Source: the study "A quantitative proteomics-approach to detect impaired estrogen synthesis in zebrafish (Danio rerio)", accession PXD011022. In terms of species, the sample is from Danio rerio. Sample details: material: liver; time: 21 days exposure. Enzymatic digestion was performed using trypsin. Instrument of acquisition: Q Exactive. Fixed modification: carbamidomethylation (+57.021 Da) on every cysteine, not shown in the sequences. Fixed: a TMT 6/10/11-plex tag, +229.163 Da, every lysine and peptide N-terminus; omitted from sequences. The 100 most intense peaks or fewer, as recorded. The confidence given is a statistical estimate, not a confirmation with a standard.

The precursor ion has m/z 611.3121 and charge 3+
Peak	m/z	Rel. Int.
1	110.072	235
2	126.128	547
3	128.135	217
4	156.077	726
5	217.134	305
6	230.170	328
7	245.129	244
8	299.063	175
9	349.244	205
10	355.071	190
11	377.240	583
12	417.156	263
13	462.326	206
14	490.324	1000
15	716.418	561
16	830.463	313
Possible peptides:
1. FLPENIDPFLCTH (99%)
Modified residues: only the fixed ones
Formula: C82[13C]4H127N18[15N]O23S
Theoretical neutral mass: 1830.9177 Da
Error: -1.8 ppm
Matched intensity: 94%
Species: Danio rerio
Residues the ladder does not order: P3-E4, I6-L10, C11-T12
Annotation: b2 (490.32); y1 (156.08); b1 (377.24); b4 (716.42); reporter (126.13); intact tag (230.17); b5 (830.46); internal-PF-CO (217.13); y3 (417.16); internal-PF (245.13); imm H (110.07); reporter (128.14); a2 (462.33); a1 (349.24)